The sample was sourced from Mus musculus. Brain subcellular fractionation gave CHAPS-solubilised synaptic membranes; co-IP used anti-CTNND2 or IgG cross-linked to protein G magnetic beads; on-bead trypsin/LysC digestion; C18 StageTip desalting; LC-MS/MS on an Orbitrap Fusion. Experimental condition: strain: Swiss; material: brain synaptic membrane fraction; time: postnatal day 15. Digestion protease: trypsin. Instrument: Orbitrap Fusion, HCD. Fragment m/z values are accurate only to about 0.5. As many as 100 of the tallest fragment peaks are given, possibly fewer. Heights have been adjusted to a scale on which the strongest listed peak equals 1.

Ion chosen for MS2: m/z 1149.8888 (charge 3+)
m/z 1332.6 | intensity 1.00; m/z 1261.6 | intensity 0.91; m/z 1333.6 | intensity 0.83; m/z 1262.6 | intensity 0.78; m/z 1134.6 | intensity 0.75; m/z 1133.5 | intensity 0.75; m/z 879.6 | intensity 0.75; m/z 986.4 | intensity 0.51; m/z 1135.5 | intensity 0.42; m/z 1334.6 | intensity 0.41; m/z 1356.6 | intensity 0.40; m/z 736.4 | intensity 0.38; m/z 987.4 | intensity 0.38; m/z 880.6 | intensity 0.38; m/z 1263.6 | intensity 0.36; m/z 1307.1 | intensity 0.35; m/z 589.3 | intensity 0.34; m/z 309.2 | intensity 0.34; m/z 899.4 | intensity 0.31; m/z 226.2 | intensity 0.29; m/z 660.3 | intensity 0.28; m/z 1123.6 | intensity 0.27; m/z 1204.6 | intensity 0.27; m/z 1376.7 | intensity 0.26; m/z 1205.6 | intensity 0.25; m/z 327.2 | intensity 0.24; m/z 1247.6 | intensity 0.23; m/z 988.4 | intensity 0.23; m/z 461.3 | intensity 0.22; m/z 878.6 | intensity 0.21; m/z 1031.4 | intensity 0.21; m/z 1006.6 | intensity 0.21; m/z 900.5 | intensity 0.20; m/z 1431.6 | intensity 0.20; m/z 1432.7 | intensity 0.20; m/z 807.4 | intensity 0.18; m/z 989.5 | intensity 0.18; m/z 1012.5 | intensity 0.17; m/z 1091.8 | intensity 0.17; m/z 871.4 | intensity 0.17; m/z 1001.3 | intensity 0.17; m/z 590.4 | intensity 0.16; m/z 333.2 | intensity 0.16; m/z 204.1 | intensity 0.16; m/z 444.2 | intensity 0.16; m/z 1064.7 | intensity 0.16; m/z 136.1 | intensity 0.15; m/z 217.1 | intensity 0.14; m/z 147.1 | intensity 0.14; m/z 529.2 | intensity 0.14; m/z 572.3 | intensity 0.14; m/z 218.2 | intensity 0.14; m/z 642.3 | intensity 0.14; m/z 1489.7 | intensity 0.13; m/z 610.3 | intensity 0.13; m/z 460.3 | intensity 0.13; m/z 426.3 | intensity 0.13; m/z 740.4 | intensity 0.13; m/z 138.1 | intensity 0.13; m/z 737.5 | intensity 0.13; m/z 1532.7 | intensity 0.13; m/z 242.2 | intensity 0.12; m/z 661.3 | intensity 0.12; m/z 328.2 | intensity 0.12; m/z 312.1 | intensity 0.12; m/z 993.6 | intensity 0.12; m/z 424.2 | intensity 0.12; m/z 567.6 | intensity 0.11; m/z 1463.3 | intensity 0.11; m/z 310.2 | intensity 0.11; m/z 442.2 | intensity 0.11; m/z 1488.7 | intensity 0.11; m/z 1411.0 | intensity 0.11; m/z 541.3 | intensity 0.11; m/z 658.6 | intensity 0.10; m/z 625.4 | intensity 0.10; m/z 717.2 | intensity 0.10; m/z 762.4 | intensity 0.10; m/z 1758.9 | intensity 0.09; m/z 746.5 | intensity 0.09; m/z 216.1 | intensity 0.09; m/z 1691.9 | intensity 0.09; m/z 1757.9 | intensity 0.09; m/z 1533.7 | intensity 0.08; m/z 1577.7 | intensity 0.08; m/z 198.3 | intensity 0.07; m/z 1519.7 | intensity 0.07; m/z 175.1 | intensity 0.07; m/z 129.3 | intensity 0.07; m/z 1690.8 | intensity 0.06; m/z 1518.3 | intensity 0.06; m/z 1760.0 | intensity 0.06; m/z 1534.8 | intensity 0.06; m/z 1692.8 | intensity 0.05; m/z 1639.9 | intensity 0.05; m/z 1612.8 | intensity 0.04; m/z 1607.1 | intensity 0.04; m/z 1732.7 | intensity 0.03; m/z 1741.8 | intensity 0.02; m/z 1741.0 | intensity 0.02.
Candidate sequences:
1. MISQEAFAQQLQLSDPQTVAGAFSYFQQDAK - 99%
Monoisotopic mass: 3446.6453 Da; Precursor error: -0.2 ppm; Share of listed intensity explained: 61%; Bonds covered: 21 of 30; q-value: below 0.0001; Species: Mus musculus
Fragment ions:
136.1 Imm-Y
147.1 y1
217.1 a2
218.2 y2
333.2 y3
442.2 b4-H2O
444.2 y4-NH3
460.3 b4
461.3 y4
572.3 b5-NH3 or y5-NH3
589.3 y5 or b5
642.3 b6-H2O
660.3 b6
661.3 b6 M+1
736.4 y6
737.5 y6 M+1
807.4 b7
879.6 y16^2
899.4 y7
900.5 y7 M+1
986.4 y8
987.4 y8 M+1
1006.6 b9
1133.5 y9
1134.6 b10
1135.5 b10 M+1
1204.6 y10
1205.6 y10 M+1
1247.6 b11
1261.6 y11
1262.6 y11 M+1
1332.6 y12
1333.6 y12 M+1
1356.6 b25^2
1431.6 y13
1432.7 y13 M+1
1488.7 b13
1532.7 y14
1533.7 y14 M+1
1690.8 b15
1757.9 y16
1758.9 y16 M+1